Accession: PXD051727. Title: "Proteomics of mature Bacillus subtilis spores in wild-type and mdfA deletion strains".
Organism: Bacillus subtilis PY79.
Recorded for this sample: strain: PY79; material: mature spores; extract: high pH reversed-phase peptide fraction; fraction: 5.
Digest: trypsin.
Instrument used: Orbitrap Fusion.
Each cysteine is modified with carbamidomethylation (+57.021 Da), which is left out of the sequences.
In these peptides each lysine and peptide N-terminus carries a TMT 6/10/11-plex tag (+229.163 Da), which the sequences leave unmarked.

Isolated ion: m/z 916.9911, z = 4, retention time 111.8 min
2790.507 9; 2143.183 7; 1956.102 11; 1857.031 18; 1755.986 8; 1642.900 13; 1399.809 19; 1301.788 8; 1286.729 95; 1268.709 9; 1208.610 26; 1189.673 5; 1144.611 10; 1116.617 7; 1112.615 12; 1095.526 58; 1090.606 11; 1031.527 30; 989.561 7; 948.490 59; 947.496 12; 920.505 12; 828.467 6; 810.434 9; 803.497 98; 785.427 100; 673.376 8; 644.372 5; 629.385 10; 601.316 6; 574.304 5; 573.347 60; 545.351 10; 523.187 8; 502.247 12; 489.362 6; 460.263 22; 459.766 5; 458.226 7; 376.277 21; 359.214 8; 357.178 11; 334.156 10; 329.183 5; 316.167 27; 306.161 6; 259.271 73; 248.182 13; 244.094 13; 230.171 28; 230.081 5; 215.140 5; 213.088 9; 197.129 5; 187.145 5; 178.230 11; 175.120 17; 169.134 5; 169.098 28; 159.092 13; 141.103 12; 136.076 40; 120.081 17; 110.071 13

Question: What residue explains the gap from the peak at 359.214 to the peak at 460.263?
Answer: The gap comes to 101.049. The residue that fits is threonine (T), residue mass 101.048.

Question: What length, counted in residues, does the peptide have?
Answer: Length: 28 residues.

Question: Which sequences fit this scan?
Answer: ETLPDYM[Oxidation]IPAFWVTLNELPVTAN[Deamidated]GKVDR - 0.99

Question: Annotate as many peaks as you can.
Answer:
120.08,immonium F
136.08,immonium Y
141.10,int PA-28
159.09,immonium W
169.10,int PA
169.13,int PV-28
175.12,y1
187.15,int TL-28
197.13,int PV
213.09,int PD
215.14,int TL
230.17,cleaved tag
244.09,int NE
306.16,int FW-28
316.17,int PAF
329.18,int TLN
334.16,int FW
357.18,int LNE
359.21,b1
458.23,int TLNE
459.77,y6^2
460.26,b2
502.25,int PAFW
523.19,int PDYM[Oxidation]
545.35,a3
573.35,b3
601.32,int PAFWV
629.39,int N[Deamidated]GKV
785.43,b5
803.50,y5
920.51,y15-17^2
948.49,b6
989.56,y7
1031.53,b7-64
1090.61,y8
1095.53,b7
1144.61,b8-64
1189.67,y9
1208.61,b8
1268.71,y10-18
1286.73,y10
1399.81,y11
1642.90,y13
1755.99,y14
1857.03,y15
1956.10,y16